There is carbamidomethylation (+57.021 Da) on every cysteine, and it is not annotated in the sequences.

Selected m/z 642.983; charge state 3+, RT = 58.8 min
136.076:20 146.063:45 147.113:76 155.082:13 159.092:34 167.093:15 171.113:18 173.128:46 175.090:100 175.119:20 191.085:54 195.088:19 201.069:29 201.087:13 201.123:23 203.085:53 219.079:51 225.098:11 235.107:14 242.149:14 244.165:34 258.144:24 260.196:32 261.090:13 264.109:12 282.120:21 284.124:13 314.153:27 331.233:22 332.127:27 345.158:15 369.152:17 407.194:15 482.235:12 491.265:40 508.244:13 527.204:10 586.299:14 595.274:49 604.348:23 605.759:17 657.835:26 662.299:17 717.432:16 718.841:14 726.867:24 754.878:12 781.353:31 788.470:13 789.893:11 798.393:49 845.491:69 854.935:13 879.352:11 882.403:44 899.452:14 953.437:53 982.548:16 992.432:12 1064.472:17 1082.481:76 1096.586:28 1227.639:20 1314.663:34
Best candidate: MSISGHSMGGHGALICALK, almost certain, 99%
Modifications: only the fixed ones
Molecular formula: C80H135N25O24S3
Calculated mass: 1925.9274 Da
Explained intensity: 53%
Organism: Dicentrarchus labrax
Residues whose order the peaks leave open: M1-S2, G5-H6
Fragment ions: 147.113: y1 | 167.093: int(GH-CO) | 173.128: int(SI-CO) | 191.085: a2 | 195.088: int(GH) | 201.069: b2-H2O | 201.123: int(SI) | 219.079: b2 | 225.098: int(HS) | 242.149: int(GAL) | 258.144: int(ISG) | 260.196: y2 | 264.109: int(SGH-H2O) | 282.120: int(SGH) | 314.153: b3-H2O | 331.233: y3 | 345.158: int(ICA) | 369.152: int(SGHS) | 491.265: y4 | 604.348: y5 | 605.759: b13 2+ | 657.835: y13 2+ | 662.299: b14 2+ | 717.432: y6 | 718.841: b15 2+ | 754.878: y15 2+ | 788.470: y7 | 798.393: y16 2+ | 845.491: y8 | 854.935: y17 2+ | 982.548: y9 | 1096.586: y11 | 1227.639: y12 | 1314.663: y13

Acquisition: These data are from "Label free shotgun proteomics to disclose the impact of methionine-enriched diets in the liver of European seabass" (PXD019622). Sampled organism(s): Dicentrarchus labrax. Sample conditions: material: liver; time: 85 days of feeding. Cleaved with trypsin. Instrument of acquisition: Q Exactive.